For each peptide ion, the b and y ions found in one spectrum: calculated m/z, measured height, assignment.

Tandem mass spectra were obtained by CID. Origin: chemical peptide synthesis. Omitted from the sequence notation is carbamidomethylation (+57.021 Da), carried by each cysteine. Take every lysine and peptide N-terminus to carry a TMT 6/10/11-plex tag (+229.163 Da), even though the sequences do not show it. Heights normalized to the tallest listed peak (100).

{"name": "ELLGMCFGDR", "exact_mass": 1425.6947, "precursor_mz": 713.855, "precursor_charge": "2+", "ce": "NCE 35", "peaks": [[290.146, 1.00, "y2"], [347.167, 3.00, "y3"], [359.213, 64.01, "b1"], [421.668, 2.00, "y7++"], [472.297, 60.99, "b2"], [478.210, 4.00, "y8++"], [494.236, 11.00, "y4"], [585.381, 72.02, "b3"], [642.402, 43.99, "b4"], [654.266, 14.00, "y5"], [773.443, 45.00, "b5"], [785.307, 13.00, "y6"], [842.328, 93.02, "y7"], [933.474, 38.99, "b6"], [955.412, 66.02, "y8"], [1068.496, 64.99, "y9"], [1080.542, 20.00, "b7"], [1137.563, 9.00, "b8"], [1252.590, 100.00, "b9"]]}

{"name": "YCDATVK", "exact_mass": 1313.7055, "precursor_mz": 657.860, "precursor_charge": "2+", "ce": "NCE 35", "peaks": [[376.276, 100.00, "y1"], [393.234, 45.00, "b1"], [461.747, 1.00, "y6++"], [475.344, 45.00, "y2"], [553.264, 3.00, "b2"], [576.392, 60.99, "y3"], [647.429, 39.99, "y4"], [668.291, 35.01, "b3"], [739.328, 37.01, "b4"], [762.456, 31.01, "y5"], [840.376, 39.99, "b5"], [922.487, 77.00, "y6"], [939.444, 36.01, "b6"]]}

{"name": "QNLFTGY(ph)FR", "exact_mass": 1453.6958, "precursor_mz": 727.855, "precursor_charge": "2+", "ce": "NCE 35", "peaks": [[322.187, 9.00, "y2"], [358.229, 50.98, "b1"], [472.272, 62.01, "b2"], [549.244, 7.00, "y8++"], [565.217, 9.00, "y3"], [585.356, 100.00, "b3"], [622.238, 40.99, "y4"], [723.286, 13.00, "y5"], [732.424, 31.01, "b4"], [833.472, 54.00, "b5"], [870.355, 74.02, "y6"], [890.493, 37.99, "b6"], [983.439, 41.99, "y7"], [1097.482, 71.00, "y8"], [1133.523, 35.01, "b7"], [1280.591, 46.00, "b8"]]}

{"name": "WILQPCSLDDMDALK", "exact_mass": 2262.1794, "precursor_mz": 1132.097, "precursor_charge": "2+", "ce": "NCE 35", "peaks": [[376.276, 9.00, "y1"], [416.250, 24.00, "b1"], [489.360, 5.00, "y2"], [529.334, 33.01, "b2"], [560.397, 35.01, "y3"], [642.418, 37.01, "b3"], [675.424, 4.00, "y4"], [747.362, 2.00, "y11++"], [770.476, 85.99, "b4"], [806.464, 23.00, "y5"], [921.491, 27.00, "y6"], [1027.560, 4.00, "b6"], [1036.518, 8.00, "y7"], [1114.592, 5.00, "b7"], [1149.602, 4.00, "y8"], [1227.676, 4.00, "b8"], [1236.634, 6.00, "y9"], [1342.703, 15.00, "b9"], [1396.665, 2.00, "y10"], [1457.730, 16.00, "b10"], [1493.718, 100.00, "y11"], [1588.770, 2.00, "b11"], [1621.776, 4.00, "y12"], [1703.797, 20.00, "b12"], [1734.860, 14.00, "y13"], [1774.834, 3.00, "b13"], [1847.944, 7.00, "y14"], [1887.918, 4.00, "b14"]]}

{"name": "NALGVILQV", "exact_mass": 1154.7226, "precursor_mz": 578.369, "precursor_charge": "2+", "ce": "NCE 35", "peaks": [[246.145, 27.50, "y2"], [359.229, 27.50, "y3"], [415.250, 2.50, "b2"], [472.313, 50.00, "y4"], [528.334, 17.51, "b3"], [571.381, 2.50, "y5"], [628.403, 5.00, "y6"], [684.424, 90.05, "b5"], [797.508, 100.00, "b6"], [910.592, 65.02, "b7"]]}

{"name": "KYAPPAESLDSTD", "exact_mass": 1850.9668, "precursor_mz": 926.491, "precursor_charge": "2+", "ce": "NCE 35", "peaks": [[437.151, 1.00, "y4"], [543.839, 5.00, "b6++"], [587.428, 5.00, "b1"], [608.361, 14.00, "b7++"], [637.268, 1.00, "y6"], [651.877, 14.00, "b8++"], [708.419, 8.00, "b9++"], [750.491, 12.00, "b2"], [766.310, 100.00, "y7"], [809.448, 25.00, "b11++"], [821.529, 50.00, "b3"], [837.347, 7.00, "y8"], [859.972, 15.00, "b12++"], [1015.634, 1.00, "b5"], [1031.453, 34.01, "y10"], [1086.671, 4.00, "b6"], [1102.490, 2.00, "y11"], [1215.714, 7.00, "b7"], [1265.553, 1.00, "y12"], [1302.746, 3.00, "b8"], [1415.830, 2.00, "b9"]]}

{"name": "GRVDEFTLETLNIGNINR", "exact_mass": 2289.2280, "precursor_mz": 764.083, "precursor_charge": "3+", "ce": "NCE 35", "peaks": [[289.162, 3.12, "y2"], [329.198, 62.50, "b4++"], [343.701, 6.25, "y6++"], [393.719, 15.62, "b5++"], [400.722, 3.12, "y7++"], [402.246, 6.25, "y3"], [443.293, 3.12, "b2"], [457.264, 1.56, "y8++"], [467.253, 7.81, "b6++"], [507.788, 3.12, "y9++"], [516.289, 10.94, "y4"], [517.777, 21.88, "b7++"], [542.361, 4.69, "b3"], [572.309, 3.12, "y10++"], [573.310, 68.75, "y5"], [574.319, 60.94, "b8++"], [628.852, 4.69, "y11++"], [638.840, 100.00, "b9++"], [657.388, 15.62, "b4"], [679.375, 6.25, "y12++"], [686.394, 35.94, "y6"], [689.364, 67.19, "b10++"], [745.906, 57.81, "b11++"], [752.910, 17.19, "y13++"], [786.431, 7.81, "b5"], [800.437, 64.06, "y7"], [802.928, 48.44, "b12++"], [817.431, 4.69, "y14++"], [859.470, 39.06, "b13++"], [874.944, 3.12, "y15++"], [887.980, 14.06, "b14++"], [913.521, 26.56, "y8"], [924.479, 1.56, "y16++"], [933.499, 9.38, "b6"], [945.002, 9.38, "b15++"], [1001.544, 12.50, "b16++"], [1002.529, 9.38, "y17++"], [1014.569, 32.81, "y9"], [1034.547, 4.69, "b7"], [1058.565, 25.00, "b17++"], [1143.612, 15.62, "y10"], [1147.631, 3.12, "b8"], [1256.696, 4.69, "y11"], [1276.673, 4.69, "b9"], [1357.743, 1.56, "y12"], [1377.721, 1.56, "b10"], [1504.812, 1.56, "y13"], [1633.854, 4.69, "y14"]]}

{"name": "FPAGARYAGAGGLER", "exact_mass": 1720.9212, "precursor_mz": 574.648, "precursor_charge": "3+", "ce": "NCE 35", "peaks": [[175.119, 7.00, "y1"], [377.239, 23.00, "b1"], [415.248, 17.00, "b6++"], [417.246, 2.00, "y3"], [474.291, 9.00, "b2"], [496.779, 4.00, "b7++"], [525.278, 1.00, "y10++"], [531.289, 14.00, "y5"], [532.298, 7.00, "b8++"], [545.328, 9.00, "b3"], [560.809, 9.00, "b9++"], [589.307, 3.00, "y12++"], [596.327, 5.00, "b10++"], [602.326, 13.00, "y6"], [624.826, 10.00, "y13++"], [653.349, 35.01, "b12++"], [659.347, 22.00, "y7"], [673.387, 100.00, "b5"], [709.891, 37.01, "b13++"], [730.384, 15.00, "y8"], [774.412, 83.01, "b14++"], [893.448, 18.01, "y9"]]}

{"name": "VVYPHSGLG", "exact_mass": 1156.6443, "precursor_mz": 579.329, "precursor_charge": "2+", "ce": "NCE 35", "peaks": [[189.123, 1.00, "y2"], [329.239, 4.00, "b1"], [333.177, 4.00, "y4"], [413.245, 40.99, "b5++"], [415.214, 1.00, "y8++"], [428.307, 9.00, "b2"], [456.761, 52.00, "b6++"], [470.236, 5.00, "y5"], [485.271, 68.02, "b7++"], [541.813, 100.00, "b8++"], [567.289, 14.00, "y6"], [591.370, 34.01, "b3"], [688.423, 8.00, "b4"], [730.352, 3.00, "y7"], [825.482, 29.00, "b5"], [829.420, 4.00, "y8"]]}

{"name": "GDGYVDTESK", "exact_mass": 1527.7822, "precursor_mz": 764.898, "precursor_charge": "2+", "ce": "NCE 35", "peaks": [[287.192, 4.00, "b1"], [376.276, 8.00, "y1"], [402.219, 52.98, "b2"], [459.240, 5.00, "b3"], [463.308, 32.01, "y2"], [592.350, 7.00, "y3"], [621.806, 1.00, "y9++"], [622.303, 20.00, "b4"], [693.398, 100.00, "y4"], [721.372, 18.01, "b5"], [808.425, 23.00, "y5"], [836.399, 96.00, "b6"], [907.493, 15.00, "y6"], [937.446, 4.00, "b7"], [1066.489, 22.00, "b8"], [1070.557, 3.00, "y7"], [1127.578, 54.98, "y8"], [1153.521, 5.00, "b9"], [1242.605, 3.00, "y9"]]}

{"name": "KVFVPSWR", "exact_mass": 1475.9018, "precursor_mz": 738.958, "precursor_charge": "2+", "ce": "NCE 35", "peaks": [[466.820, 11.11, "b4++"], [545.283, 66.65, "y4"], [558.863, 22.22, "b6++"], [587.428, 66.65, "b1"], [644.352, 22.22, "y5"], [651.902, 22.22, "b7++"], [686.497, 44.43, "b2"], [791.420, 22.22, "y6"], [833.565, 66.65, "b3"], [890.488, 55.57, "y7"], [932.633, 100.00, "b4"], [1029.686, 22.22, "b5"], [1116.718, 22.22, "b6"], [1302.797, 22.22, "b7"]]}